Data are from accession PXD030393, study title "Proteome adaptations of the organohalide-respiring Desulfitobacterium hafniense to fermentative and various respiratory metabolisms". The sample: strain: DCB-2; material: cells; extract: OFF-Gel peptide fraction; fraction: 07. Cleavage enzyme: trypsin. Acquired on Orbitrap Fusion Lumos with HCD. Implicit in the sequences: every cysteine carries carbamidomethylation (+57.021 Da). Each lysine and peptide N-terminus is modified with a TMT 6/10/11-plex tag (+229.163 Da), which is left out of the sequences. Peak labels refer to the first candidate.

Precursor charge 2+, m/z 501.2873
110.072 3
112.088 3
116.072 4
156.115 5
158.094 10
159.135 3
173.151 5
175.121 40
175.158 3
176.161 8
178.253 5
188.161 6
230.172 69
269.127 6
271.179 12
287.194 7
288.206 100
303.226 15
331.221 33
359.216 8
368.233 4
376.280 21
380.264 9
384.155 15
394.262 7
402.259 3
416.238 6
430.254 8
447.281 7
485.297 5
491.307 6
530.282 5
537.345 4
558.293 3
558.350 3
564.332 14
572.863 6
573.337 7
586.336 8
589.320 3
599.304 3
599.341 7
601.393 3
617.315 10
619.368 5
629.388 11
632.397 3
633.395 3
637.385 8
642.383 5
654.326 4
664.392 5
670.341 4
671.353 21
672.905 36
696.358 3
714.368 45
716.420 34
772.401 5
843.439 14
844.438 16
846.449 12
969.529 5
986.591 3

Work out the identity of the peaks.
175.121 [y1 +R]; 288.206 [y2 +I]; 586.336 [y5 +NSP]; 416.238 [b2 +AD]; 530.282 [b3 +N]; 617.315 [b4 +S]; 714.368 [b5 +P]; 158.094 [y1-NH3]; 271.179 [y2-NH3]; 368.233 [y3-NH3]; 599.304 [b4-H2O]; 696.358 [b5-H2O]; 589.320 [a4]; 112.088 [imm. R-NH3]; 230.172 [tag ion]

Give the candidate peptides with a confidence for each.
1) ADNSPIR 0.95

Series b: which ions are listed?
b2, b3, b4 and b5.

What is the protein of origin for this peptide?
Na+/H+ antiporter NhaC (Dhaf_1725, B8FPV7), residues 460 to 466.

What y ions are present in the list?
y1, y2 and y5.